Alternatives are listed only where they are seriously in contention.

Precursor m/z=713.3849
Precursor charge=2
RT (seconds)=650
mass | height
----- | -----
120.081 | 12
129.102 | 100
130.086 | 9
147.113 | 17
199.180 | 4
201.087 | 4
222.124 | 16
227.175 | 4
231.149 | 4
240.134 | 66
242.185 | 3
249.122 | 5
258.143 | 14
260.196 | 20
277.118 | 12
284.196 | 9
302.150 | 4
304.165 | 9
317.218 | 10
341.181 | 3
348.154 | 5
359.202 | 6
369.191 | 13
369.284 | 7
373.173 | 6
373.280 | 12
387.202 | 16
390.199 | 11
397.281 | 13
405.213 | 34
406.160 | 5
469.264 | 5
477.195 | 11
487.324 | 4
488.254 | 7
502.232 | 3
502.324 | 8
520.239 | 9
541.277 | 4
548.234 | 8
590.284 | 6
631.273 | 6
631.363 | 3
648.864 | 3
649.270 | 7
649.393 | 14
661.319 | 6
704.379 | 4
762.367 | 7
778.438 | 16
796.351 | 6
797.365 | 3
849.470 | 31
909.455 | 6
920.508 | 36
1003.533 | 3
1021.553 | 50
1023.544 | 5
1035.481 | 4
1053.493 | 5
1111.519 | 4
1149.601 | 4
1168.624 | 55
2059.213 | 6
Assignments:
- 120.081: immonium F
- 129.102: y1-H2O
- 130.086: y1-NH3
- 147.113: y1
- 199.180: internal-IL-CO
- 201.087: internal-AE
- 227.175: internal-IL
- 240.134: b2-H2O
- 242.185: y2-H2O
- 249.122: internal-FT
- 258.143: b2
- 260.196: y2
- 277.118: internal-EF
- 348.154: internal-AEF
- 373.173: internal-TAAE
- 373.280: y3
- 387.202: b3-H2O
- 405.213: b3
- 406.160: internal-EFE
- 477.195: internal-AEFE
- 488.254: b4-H2O
- 502.324: y4
- 648.864: y11^2
- 649.393: y5
- 704.379: precursor-H2O^2
- 778.438: y6
- 849.470: y7
- 920.508: y8
- 1021.553: y9
- 1035.481: b9-H2O
- 1053.493: b9
- 1168.624: y10
Matches:
- EKFTAAEFEILK - 99%
Chemical formula: C67H104N14O20
Explained intensity: 74%
Backbone bonds with an ion: 11 of 11
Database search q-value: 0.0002
Residues the ladder does not order: none

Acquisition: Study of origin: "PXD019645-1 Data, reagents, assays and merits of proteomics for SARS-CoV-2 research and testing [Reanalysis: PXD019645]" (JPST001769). The data also served to build spectral libraries for DIA and PRM assays of SARS-CoV-2 proteins. Enzymatic digestion was performed using trypsin. Measurements were performed with Orbitrap Fusion Lumos as the instrument.